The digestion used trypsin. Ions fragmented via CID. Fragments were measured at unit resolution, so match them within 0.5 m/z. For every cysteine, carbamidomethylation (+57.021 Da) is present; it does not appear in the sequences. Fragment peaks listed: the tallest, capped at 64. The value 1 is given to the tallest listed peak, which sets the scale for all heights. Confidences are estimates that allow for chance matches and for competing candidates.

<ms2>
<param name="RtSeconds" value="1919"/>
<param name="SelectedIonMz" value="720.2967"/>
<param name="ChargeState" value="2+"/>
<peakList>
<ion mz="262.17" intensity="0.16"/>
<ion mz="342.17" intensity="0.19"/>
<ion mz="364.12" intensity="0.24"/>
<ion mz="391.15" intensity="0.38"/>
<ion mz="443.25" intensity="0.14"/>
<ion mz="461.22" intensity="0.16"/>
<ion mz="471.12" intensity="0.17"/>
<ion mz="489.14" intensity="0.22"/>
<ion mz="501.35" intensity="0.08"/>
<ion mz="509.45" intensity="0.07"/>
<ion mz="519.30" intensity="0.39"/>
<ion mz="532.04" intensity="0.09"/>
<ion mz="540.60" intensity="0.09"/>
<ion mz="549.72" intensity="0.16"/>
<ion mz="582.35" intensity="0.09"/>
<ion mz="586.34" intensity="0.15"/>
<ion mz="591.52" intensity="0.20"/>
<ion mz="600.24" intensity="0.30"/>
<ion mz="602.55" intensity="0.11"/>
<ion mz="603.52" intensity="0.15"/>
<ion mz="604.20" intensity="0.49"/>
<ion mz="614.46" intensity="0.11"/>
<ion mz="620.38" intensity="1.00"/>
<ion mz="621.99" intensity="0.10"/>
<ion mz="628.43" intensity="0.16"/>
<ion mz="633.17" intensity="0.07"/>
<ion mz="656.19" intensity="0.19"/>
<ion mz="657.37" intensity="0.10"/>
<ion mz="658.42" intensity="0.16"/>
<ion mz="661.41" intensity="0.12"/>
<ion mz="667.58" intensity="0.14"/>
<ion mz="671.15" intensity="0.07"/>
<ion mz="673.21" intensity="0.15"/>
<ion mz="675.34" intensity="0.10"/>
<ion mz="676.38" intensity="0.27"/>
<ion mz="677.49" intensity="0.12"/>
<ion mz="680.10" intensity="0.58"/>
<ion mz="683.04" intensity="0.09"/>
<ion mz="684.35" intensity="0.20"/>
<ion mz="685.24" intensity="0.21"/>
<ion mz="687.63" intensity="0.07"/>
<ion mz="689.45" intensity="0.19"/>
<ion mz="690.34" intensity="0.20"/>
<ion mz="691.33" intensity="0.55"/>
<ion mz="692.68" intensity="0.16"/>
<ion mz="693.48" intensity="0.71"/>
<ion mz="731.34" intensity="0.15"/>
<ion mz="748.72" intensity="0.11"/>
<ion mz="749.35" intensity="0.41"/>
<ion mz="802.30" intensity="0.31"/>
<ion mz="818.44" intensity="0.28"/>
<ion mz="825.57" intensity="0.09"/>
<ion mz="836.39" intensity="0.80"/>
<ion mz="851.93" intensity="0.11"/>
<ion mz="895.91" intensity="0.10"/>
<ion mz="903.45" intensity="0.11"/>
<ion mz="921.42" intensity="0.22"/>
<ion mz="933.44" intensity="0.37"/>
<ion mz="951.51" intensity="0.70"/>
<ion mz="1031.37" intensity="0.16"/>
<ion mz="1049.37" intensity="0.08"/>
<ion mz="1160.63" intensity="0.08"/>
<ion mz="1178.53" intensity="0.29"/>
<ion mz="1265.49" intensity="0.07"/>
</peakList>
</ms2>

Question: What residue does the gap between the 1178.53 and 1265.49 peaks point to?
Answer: The peaks are 86.96 apart, matching serine (S) with residue mass 87.03.

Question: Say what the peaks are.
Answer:
y2	262.17
y3	391.15
y4	519.30
y5	620.38
y6	749.35
y7	836.39
y8	951.51
y10++	600.24
b3	342.17
b4	489.14
b5	604.20
b6	691.33
b8	921.42
b9	1049.37
b10	1178.53
b11	1265.49
y6-H2O	731.34
y7-H2O	818.44
b5-H2O	586.34
b6-H2O	673.21
b7-H2O	802.30
b8-H2O	903.45
b9-H2O	1031.37
a4	461.22

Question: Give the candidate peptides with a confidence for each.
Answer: [Gln->pyro-Glu]-QETFDSETQESR
Certainty: confident, 99%

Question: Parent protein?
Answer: Voltage-dependent L-type calcium channel subunit beta-2 (Cacnb2, Q8CC27, Mus musculus), residues 547 to 558 (other genes whose proteins hold it: 1).